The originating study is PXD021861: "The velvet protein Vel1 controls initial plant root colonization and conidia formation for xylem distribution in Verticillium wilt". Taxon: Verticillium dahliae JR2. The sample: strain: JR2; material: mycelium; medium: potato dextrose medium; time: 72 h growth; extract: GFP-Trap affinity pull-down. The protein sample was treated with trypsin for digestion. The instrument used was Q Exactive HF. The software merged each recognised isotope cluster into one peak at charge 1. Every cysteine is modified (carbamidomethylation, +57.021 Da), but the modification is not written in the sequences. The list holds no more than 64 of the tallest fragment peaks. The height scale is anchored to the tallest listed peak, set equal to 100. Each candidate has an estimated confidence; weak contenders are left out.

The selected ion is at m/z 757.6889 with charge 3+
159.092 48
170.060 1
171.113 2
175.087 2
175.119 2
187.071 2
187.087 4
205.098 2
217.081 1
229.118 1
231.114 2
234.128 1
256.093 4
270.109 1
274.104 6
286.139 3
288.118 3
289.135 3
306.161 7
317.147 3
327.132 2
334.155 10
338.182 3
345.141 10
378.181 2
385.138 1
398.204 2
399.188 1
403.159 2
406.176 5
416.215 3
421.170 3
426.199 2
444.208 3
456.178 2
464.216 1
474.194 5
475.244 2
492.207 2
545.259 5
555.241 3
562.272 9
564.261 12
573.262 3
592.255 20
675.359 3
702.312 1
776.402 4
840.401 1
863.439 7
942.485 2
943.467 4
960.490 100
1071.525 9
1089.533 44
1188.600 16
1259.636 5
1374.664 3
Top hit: (-17.03)-QFFWFGTDAVEPSTLSHYR - 99%
Molecular formula: C108H143N25O30 | Theoretical neutral mass: 2270.0433 Da | Mass error: +0.7 ppm | Share of listed intensity explained: 87% | Cleavages seen: 14 of 18 | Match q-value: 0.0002 | Precursor neutral mass: 2270.045 Da | Stretches of unproven order: Q1-F3, F5-T7
Assigned peaks: 175.12 (y1), 338.18 (y2), 475.24 (y3), 562.27 (y4), 675.36 (y5), 776.40 (y6), 863.44 (y7), 960.49 (y8), 1089.53 (y9), 1188.60 (y10), 1259.64 (y11), 1374.66 (y12), 840.40 (y15^2), 406.18 (b3), 592.26 (b4), 942.49 (y8-18), 943.47 (y8-17), 1071.53 (y9-18), 231.11 (a2), 378.18 (a3), 564.26 (a4), 171.11 (internal-AV), 187.07 (internal-DA), 205.10 (internal-FG), 217.08 (internal-TD), 229.12 (internal-VE), 256.09 (internal-GTD-18), 270.11 (internal-TDA-18), 274.10 (internal-GTD), 286.14 (internal-DAV), 288.12 (internal-TDA), 306.16 (internal-FW-28), 334.16 (internal-FW), 345.14 (internal-GTDA), 421.17 (internal-FGTD), 159.09 (Imm-W)